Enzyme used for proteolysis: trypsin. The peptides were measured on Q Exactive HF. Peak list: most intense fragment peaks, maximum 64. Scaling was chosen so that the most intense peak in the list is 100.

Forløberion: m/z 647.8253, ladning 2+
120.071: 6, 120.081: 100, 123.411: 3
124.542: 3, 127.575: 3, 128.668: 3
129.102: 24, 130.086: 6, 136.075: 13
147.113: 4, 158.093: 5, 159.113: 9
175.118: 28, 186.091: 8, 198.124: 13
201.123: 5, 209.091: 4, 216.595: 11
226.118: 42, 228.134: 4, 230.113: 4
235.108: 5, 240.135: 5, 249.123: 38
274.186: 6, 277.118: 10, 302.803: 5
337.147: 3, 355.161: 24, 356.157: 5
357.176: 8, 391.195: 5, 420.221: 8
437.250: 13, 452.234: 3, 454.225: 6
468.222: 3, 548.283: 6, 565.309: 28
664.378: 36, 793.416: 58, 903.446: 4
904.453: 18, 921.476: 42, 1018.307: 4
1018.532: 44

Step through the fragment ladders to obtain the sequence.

Precursor at m/z 647.8253 and 2+, hence neutral mass 1293.636 Da.

With water plus a proton (19.018) as the starting point, the y ladder from the C-terminus reads:
y1 175.118: +156.100 = R
y2 274.186: +99.068 = V
y3 437.250: +163.064 = Y
y4 565.309: +128.059 = Q
y5 664.378: +99.069 = V
y6 793.416: +129.038 = E
y7 921.476: +128.060 = Q
y8 1018.532: +97.056 = P
Delta (MH+ - last y): 276.11 = a mass that would fit E + F

From these steps alone: [gap 276.11]PQEVQYVR.

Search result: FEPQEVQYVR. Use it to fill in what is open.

276.11 Da is FE, whose residues add up to 276.111.
Its calculated mass is 1293.635 Da, and the precursor gives 1293.636.

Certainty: almost certain
Fragment matches:
imm. F: 120.081
y6: 793.416
y8: 1018.532
y7: 921.476
int. PQ: 226.118
a2: 249.123
y5: 664.378
y4: 565.309
y1: 175.118
int. EPQ: 355.161
y7-NH3: 904.453
y3: 437.250
int. PQ-CO: 198.124
imm. Y: 136.075
b2: 277.118
int. QEV: 357.176
y3-NH3: 420.221
y4-NH3: 548.283
int. PQEV: 454.225
y2: 274.186
b3-H2O: 356.157
y1-NH3: 158.093
int. VQY: 391.195
int. VQ: 228.134
int. EPQ-H2O: 337.147
y7-H2O^2+: 452.234